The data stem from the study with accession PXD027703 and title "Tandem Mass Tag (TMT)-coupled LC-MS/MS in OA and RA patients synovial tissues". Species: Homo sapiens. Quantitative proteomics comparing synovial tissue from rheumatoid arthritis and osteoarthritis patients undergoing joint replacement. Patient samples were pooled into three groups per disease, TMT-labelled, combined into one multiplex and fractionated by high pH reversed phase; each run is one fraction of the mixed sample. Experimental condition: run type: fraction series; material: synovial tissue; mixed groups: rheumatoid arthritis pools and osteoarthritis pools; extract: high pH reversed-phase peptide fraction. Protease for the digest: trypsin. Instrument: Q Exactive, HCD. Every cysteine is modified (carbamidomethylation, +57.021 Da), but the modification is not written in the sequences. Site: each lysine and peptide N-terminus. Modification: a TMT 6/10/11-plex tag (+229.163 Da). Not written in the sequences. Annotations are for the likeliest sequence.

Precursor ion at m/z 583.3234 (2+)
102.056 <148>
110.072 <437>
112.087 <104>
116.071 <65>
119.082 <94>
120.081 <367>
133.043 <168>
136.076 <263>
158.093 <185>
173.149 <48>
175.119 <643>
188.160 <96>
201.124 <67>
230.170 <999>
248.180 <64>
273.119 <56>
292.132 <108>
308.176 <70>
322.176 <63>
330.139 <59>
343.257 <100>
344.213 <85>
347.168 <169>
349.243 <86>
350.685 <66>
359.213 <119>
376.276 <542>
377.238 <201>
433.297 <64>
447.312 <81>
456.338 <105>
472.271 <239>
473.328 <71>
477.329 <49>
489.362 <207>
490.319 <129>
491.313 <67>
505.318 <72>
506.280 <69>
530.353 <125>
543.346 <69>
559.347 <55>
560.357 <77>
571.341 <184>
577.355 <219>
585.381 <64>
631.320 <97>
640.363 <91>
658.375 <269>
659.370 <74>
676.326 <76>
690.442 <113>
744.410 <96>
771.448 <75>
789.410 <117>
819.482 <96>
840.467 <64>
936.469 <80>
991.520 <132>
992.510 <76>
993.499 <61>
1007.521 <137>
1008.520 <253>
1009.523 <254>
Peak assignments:
175.119  y(1)
347.168  y(3)
676.326  y(6)
789.410  y(7)
377.238  b(1)
490.319  b(2)
577.355  b(3)
690.442  b(4)
819.482  b(5)
991.520  b(7)
158.093  y(1)-NH3
273.119  y(2)-NH3
330.139  y(3)-NH3
559.347  b(3)-H2O
349.243  a(1)
102.056  imm E
112.087  imm R-NH3
120.081  imm F
230.170  intact tag
Sequence: FLSLEGDR, 0.99
PTMs: only the fixed ones; Elemental formula: C49[13C]4H85N12[15N]O16; Calculated monoisotopic mass: 1164.6342 Da; Precursor mass error: -1.7 ppm; Share of listed intensity explained: 41%; Bond coverage: 6 of 7; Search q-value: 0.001; From protein: Inhibitor of nuclear factor kappa-B kinase-interacting protein (IKBIP, Q70UQ0); Organism: Homo sapiens